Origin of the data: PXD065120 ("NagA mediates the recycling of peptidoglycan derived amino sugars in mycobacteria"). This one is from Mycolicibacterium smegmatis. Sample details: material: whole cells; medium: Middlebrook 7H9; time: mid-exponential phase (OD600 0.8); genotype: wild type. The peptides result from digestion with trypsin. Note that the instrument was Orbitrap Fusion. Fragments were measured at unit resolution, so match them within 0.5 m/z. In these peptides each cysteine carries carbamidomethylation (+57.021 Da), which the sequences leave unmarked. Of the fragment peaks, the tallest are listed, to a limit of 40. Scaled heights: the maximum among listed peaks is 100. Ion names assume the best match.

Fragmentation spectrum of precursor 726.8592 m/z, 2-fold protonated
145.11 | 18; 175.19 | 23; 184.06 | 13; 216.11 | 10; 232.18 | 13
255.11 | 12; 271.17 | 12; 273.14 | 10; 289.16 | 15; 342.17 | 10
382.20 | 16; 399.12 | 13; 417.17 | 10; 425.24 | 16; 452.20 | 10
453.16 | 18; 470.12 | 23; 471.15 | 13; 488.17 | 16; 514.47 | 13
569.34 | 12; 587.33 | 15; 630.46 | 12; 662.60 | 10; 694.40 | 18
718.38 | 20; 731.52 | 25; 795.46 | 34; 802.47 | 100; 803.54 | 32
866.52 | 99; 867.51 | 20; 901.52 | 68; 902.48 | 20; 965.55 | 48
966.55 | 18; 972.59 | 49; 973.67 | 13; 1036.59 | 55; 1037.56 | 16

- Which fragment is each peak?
  y1 +R 175.19; y6 694.40; y7 +T 795.46; y8 +A 866.52; y9 +V 965.55; y10 +A 1036.59; b2 +GS 145.11; b4 +GS 289.16; b5 +Q 417.17; b6 +A 488.17; b7 +V 587.33; b3-H2O 184.06; b4-H2O 271.17; b5-H2O 399.12; b7-H2O 569.34; y8 iso1 867.51; y9 iso1 966.55; y10 iso1 1037.56

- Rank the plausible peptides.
  1. GSGSQAVATTM(+15.99)ATVR: 0.99

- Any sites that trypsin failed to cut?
  None.

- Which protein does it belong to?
  Pyruvate dehydrogenase E1 component (aceE, A0R0B0), residues 520 to 534.

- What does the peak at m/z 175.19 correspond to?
  The peak at m/z 175.19 is the ion y1, which here means the last residue (R), charge 1+.